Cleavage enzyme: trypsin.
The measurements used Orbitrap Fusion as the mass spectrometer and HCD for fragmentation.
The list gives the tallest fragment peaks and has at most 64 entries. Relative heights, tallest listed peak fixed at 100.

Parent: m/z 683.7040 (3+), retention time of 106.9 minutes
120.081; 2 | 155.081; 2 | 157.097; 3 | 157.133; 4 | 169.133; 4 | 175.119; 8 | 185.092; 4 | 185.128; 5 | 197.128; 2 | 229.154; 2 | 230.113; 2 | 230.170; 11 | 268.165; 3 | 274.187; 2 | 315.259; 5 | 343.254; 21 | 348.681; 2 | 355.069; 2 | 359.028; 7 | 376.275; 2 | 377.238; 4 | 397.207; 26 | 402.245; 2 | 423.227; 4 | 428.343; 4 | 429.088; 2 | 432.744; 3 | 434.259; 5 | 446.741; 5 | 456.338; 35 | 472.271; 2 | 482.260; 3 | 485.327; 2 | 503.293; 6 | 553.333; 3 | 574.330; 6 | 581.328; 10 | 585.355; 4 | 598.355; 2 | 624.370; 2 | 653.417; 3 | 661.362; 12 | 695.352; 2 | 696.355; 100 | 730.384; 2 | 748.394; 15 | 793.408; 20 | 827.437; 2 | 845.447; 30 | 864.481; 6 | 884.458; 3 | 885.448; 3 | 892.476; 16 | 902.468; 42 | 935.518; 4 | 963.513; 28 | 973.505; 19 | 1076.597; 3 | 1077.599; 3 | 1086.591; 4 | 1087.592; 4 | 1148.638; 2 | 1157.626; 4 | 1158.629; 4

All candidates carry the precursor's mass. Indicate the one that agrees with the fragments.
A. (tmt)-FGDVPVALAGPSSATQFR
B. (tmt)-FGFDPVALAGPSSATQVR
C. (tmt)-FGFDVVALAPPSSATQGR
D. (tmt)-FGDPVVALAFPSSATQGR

B = (tmt)-FGFDPVALAGPSSATQVR. Per candidate, the matched b and y ions number 3 for A, 21 for B, 5 for C and 3 for D.

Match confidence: high
Marked peaks: b4 = 696.355; y9 = 902.468; y8 = 845.447; b7 = 963.513; b5 = 793.408; y10 = 973.505; b6 = 892.476; y7 = 748.394; y6 = 661.362; cleaved tag = 230.170; b3 = 581.328; y1 = 175.119; a6 = 864.481; y5 = 574.330; y4 = 503.293; b2 = 434.259; internal-AL = 185.128; y12 iso1 = 1158.629; internal-PS = 185.092; internal-PV-CO = 169.133; y12 = 1157.626; y11 iso1 = 1087.592; internal-AL-CO = 157.133; y11 = 1086.591; y8^2 = 423.227; a7 = 935.518; b1 = 377.238; a3 = 553.333; internal-PVA = 268.165; b8 iso1 = 1077.599; y9-H2O = 884.458; internal-PS-CO = 157.097; b8 = 1076.597; y9-NH3 = 885.448; y2 = 274.187; internal-PV = 197.128; internal-GP = 155.081; y8-H2O = 827.437; y3 = 402.245; F immonium = 120.081; y7-H2O = 730.384; internal-TQ = 230.113